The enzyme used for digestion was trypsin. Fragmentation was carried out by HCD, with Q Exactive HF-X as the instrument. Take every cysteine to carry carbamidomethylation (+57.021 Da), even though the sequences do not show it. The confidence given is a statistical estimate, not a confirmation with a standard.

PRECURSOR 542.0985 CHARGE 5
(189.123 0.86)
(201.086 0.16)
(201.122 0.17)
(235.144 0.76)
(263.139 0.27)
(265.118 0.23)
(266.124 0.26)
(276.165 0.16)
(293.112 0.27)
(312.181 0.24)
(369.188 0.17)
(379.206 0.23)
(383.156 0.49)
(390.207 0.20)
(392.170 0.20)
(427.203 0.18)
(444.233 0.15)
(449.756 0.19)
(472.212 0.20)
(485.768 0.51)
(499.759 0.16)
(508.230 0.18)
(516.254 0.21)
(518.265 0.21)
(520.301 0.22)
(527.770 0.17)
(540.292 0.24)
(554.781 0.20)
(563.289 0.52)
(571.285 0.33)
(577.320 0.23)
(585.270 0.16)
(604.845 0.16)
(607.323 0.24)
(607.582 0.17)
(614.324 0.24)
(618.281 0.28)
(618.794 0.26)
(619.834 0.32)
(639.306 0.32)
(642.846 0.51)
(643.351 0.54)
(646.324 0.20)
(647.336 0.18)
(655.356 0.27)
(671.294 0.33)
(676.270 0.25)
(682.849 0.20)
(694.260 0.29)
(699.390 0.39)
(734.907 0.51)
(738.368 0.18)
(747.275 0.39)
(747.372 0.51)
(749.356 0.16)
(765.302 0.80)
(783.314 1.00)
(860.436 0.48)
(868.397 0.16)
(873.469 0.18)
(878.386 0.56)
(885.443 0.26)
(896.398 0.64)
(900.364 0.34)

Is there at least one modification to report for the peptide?
Negative.

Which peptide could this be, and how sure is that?
1) YVEVKHGRIAMLAIAGHLTQQNTR	99%

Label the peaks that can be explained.
235.144 a(2); 263.139 b(2); 266.124 int(AGH); 276.165 y(2); 379.206 int(IAGH); 390.207 y(3); 472.212 int(TQQN); 518.265 y(4); 527.770 y(9)(2+); 554.781 y(10)-17(2+); 563.289 y(10)(2+); 577.320 b(10)(2+); 619.834 y(11)(2+); 642.846 b(11)(2+); 643.351 b(11)(2+) 13C; 646.324 y(5); 655.356 y(12)(2+); 699.390 b(12)(2+); 734.907 b(13)(2+); 747.372 y(6)

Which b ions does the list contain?
b2, b10, b11, b12 and b13.

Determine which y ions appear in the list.
y2, y3, y4, y5, y6, y9, y10, y11 and y12.